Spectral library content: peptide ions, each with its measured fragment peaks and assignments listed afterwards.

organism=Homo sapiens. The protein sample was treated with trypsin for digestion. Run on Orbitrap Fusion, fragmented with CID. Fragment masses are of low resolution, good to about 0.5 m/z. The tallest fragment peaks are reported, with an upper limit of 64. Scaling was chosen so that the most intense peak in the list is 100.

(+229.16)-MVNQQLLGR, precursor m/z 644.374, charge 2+
(1133.52, 42.5) (1132.54, 31.3) (1131.54, 40.6)
(1130.51, 36.0) (1113.51, 17.3) [b8] (1058.55, 18.3)
(1056.49, 18.3) [b7] (943.44, 29.3) [b6] (927.44, 53.4) [y8]
(830.35, 26.0) [b5] (829.16, 13.2) [y7+i] (828.32, 28.2) [y7]
(811.35, 9.1) [y7-NH3] (807.24, 11.6) (754.48, 7.3)
(732.84, 7.3) (724.01, 7.2) (704.56, 7.6)
(702.24, 9.9) [b4] (701.16, 9.8) (699.28, 8.6)
(692.14, 7.9) (668.14, 13.9) (648.69, 7.4)
(639.77, 9.2) (638.61, 7.4) (636.84, 22.2)
(635.64, 100.0) [prec-H2O^2] (634.57, 10.3) (633.43, 11.5)
(632.76, 19.0) (629.05, 9.8) (628.42, 10.4)
(627.23, 18.2) (626.31, 55.7) (623.30, 21.6)
(622.27, 14.9) (619.98, 15.1) (616.27, 20.5)
(614.43, 18.2) (612.26, 22.6) (610.29, 8.0)
(609.18, 8.4) (604.02, 44.5) (600.33, 12.5)
(599.34, 17.0) (596.72, 14.5) (575.29, 9.9)
(574.23, 11.6) [b3] (558.99, 11.0) (556.00, 11.9)
(540.51, 12.5) (474.24, 8.3) (473.43, 8.8)
(472.24, 11.3) (460.17, 24.7) [b2] (415.51, 13.6)
(407.02, 7.7) (376.13, 16.0) (361.15, 17.8) [b1]
(351.51, 11.0) (345.13, 8.6) [y3] (333.12, 11.7) [a1]
(230.15, 33.5) [y4^2]
Confidence: 99%